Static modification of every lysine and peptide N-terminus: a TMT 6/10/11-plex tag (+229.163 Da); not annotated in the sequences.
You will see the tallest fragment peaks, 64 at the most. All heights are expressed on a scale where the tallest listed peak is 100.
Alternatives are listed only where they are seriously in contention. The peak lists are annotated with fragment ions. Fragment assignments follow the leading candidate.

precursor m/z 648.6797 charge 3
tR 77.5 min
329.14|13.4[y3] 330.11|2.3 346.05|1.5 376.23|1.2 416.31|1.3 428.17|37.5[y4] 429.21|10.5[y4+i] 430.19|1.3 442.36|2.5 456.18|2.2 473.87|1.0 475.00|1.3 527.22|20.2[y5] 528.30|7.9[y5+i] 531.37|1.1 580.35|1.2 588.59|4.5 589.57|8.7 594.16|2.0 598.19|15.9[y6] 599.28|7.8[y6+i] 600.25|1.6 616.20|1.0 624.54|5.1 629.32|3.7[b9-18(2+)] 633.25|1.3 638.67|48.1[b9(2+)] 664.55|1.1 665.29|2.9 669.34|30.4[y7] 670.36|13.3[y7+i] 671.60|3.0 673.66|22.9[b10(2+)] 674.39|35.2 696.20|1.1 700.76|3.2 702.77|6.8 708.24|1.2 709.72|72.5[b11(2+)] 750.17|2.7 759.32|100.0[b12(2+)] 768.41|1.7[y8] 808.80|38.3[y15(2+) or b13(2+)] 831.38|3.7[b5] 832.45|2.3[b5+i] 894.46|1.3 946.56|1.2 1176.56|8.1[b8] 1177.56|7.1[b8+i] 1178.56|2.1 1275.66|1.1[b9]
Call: VIFLEDDDVAAVVD(-h2o)GR (0.80); alternatively other (0.20)
Neutral mass: 1943.017 Da

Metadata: Sample: Homo sapiens. Conditions of this sample: material: nuclear lysate; extract: streptavidin enrichment of biotin-tagged chromatin proteins. Enzymatic digestion was performed using trypsin. Mass spectrometer LTQ Orbitrap, fragmentation CID. Expect fragment mass errors of up to 0.5 m/z.